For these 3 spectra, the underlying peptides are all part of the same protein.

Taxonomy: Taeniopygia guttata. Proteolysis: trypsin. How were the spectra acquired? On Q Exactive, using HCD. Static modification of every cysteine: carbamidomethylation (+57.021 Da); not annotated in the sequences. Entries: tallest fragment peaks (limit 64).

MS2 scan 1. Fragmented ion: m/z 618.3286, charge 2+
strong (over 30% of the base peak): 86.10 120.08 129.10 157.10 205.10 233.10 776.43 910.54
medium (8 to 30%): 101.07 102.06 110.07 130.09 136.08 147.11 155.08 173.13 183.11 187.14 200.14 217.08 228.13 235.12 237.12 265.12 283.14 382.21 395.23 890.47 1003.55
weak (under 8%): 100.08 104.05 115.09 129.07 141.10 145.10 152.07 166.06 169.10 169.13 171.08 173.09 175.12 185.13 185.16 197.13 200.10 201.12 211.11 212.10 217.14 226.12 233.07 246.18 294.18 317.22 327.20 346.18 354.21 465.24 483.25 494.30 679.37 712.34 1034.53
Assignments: 147.11 y(1) +K, 294.18 y(2) +F, 395.23 y(3) +T, 494.30 y(4) +V, 679.37 y(6) +AN, 776.43 y(7) +P, 890.47 y(8) +N, 1003.55 y(9) +I, 233.10 b(2) +TM, 346.18 b(3) +I, 129.10 y(1)-H2O, 130.09 y(1)-NH3, 205.10 a(2), 141.10 internal PA-CO, 169.10 internal PA, 173.13 internal VT-CO, 183.11 internal VT-H2O, 200.14 internal IN-CO, 201.12 internal VT, 212.10 internal NP, 228.13 internal IN, 283.14 internal NPA, 382.21 internal PANV, 483.25 internal PANVT, 86.10 imm. L/I, 104.05 imm. M, 120.08 imm. F
Proposed peptides:
  TMINPANVTFK [0.99]

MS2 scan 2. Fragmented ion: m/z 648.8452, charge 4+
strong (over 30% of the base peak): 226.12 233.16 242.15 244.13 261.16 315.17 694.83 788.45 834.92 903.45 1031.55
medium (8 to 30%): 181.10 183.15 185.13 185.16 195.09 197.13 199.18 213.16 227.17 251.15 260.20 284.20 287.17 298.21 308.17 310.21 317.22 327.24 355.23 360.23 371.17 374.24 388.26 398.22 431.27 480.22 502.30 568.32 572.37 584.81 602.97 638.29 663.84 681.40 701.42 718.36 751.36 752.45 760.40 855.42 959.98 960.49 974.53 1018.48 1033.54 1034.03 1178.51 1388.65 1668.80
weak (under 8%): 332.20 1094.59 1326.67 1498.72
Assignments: 260.20 y(2) +IK, 317.22 y(3) +G, 388.26 y(4) +A, 572.37 y(6) +AL, 701.42 y(7) +E, 788.45 y(8) +S, 974.53 y(9) +W, 1031.55 y(10) +G, 584.81 y(11)++ +H, 1326.67 y(13) +TG, 663.84 y(13)++, 1498.72 y(15) +GD, 834.92 y(17)++ +GL, 903.45 y(18)++ +H, 959.98 y(19)++ +L, 1033.54 y(20)++ +F, 244.13 b(3) +ATA, 315.17 b(4) +A, 226.12 b(3)-H2O, 287.17 a(4), 185.13 internal AL, 185.16 internal VI-CO, 195.09 internal HG, 213.16 internal VI, 242.15 internal AAV, 251.15 internal LH, 284.20 internal AVI, 308.17 internal LHG, 355.23 internal AAVI, 360.23 internal VIF, 398.22 internal FLH, 431.27 internal AVIF, 960.49 y(19)++ 13C
Proposed peptides:
  ATAAVIFLHGLGDTGHGWSEALAGIK [0.99]
Another precursor seems to contribute: FLLALPLCYHSWNGVR, 3+, precursor 649.34. Ions: 261.16 b(2), 374.24 b(3), 718.36 y(6), 855.42 y(7), 1018.48 y(8), 1178.51 y(9), 1388.65 y(11)

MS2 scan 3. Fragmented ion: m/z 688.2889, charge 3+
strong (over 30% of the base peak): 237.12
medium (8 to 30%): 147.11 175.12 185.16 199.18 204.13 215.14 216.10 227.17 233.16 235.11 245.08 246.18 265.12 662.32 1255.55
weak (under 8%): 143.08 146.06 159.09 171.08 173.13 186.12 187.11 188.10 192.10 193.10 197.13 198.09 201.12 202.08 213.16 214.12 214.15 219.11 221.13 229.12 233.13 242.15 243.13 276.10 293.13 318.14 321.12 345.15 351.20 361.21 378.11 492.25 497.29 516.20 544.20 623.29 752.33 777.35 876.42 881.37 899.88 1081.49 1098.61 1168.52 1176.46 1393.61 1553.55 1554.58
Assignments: 147.11 y(1) +K, 246.18 y(2) +V, 361.21 y(3) +D, 492.25 y(4) +M, 623.29 y(5) +M, 752.33 y(6) +E, 881.37 y(7) +E, 1081.49 y(9) +SL, 1168.52 y(10) +S, 1255.55 y(11) +S, 899.88 y(16)++, 265.12 b(2) +TY, 237.12 a(2), 173.13 internal SL-CO, 201.12 internal SL, 215.14 internal LE-CO, 243.13 internal LE, 276.10 internal SGM, 378.11 internal MMD
Proposed peptides:
  TYSGMMHSSSLEEMMDVK [0.99]

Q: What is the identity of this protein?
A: Acyl-protein thioesterase 1 (LYPLA1, A0A674HNX0).

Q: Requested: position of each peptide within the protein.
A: ATAAVIFLHGLGDTGHGWSEALAGIK (20-45), TMINPANVTFK (191-201), TYSGMMHSSSLEEMMDVK (202-219).

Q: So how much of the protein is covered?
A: In residues: 55 of 230, or 24%.